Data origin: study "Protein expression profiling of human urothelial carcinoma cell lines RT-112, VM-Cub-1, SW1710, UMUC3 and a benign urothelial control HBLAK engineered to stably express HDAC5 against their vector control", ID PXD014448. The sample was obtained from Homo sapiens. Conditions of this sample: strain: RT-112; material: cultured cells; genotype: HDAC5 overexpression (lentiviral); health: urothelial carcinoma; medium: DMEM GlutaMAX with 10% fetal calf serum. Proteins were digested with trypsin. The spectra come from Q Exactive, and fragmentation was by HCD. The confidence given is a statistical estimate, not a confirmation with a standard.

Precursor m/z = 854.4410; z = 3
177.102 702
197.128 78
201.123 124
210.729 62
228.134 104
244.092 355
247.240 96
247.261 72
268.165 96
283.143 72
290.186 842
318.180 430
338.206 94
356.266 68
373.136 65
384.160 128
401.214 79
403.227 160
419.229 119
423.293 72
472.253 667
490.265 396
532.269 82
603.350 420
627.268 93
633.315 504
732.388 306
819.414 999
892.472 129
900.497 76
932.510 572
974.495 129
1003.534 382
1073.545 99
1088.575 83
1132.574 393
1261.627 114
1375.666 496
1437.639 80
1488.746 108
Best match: (+57.02)-FLTALAQDGVINEEALSVTELDR
Confidence: 0.75
Fragment ions:
- 177.102: a1
- 201.123: internal LS
- 228.134: internal IN
- 244.092: internal QD
- 290.186: a2
- 318.180: b2
- 373.136: internal NEE
- 401.214: b3-H2O
- 403.227: y3
- 419.229: b3
- 472.253: b4-H2O
- 490.265: b4
- 532.269: y4
- 603.350: b5
- 633.315: y5
- 732.388: y6
- 819.414: y7
- 932.510: y8
- 974.495: b9
- 1003.534: y9
- 1073.545: b10
- 1132.574: y10
- 1261.627: y11
- 1375.666: y12
- 1488.746: y13